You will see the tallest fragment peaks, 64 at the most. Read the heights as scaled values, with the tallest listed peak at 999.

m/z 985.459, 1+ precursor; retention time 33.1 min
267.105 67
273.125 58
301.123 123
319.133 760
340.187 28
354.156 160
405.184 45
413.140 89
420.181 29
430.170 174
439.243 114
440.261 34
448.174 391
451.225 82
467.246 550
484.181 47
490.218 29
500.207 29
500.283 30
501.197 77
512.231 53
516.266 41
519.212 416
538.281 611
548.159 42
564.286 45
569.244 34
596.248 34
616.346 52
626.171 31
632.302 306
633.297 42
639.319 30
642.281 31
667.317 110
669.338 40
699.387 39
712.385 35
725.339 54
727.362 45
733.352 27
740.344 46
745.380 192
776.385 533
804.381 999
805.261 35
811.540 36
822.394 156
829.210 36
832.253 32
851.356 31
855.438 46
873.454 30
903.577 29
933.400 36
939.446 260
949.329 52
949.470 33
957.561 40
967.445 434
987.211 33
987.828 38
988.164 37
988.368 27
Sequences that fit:
1. [-17.0265]-QELLAEHY (0.99)
Modified residues: cyclisation to pyroglutamate on the N-terminus
Theoretical neutral mass: 984.4553 Da
Explained intensity: 76%
Bond coverage: 6 of 7
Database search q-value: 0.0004
From protein: Protein BTG1 (BTG1, P62324)
Position in protein: 45-52
Organism: Homo sapiens
Observed mass: 984.452 Da
Peaks accounted for: y2 at 319.133, y3 at 448.174, y4 at 519.212, y5 at 632.302, y6 at 745.380, b3 at 354.156, b4 at 467.246, b5 at 538.281, b6 at 667.317, b7 at 804.381, y2-H2O at 301.123, y3-H2O at 430.170, y4-H2O at 501.197, y6-H2O at 727.362, a4 at 439.243, a6 at 639.319, a7 at 776.385, p-H2O at 967.445, int EH at 267.105, int LAEH at 451.225, y5 13C at 633.297

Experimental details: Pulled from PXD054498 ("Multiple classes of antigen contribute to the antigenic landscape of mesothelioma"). The sample was prepared from Homo sapiens. Sample details: material: pleural effusion cells; clinical group: epithelioid malignant pleural mesothelioma; extract: HLA class I peptides (W6/32 immunoprecipitation). Prep note: protease digestion skipped. Spectra were acquired on Bruker Daltonics timsTOF series.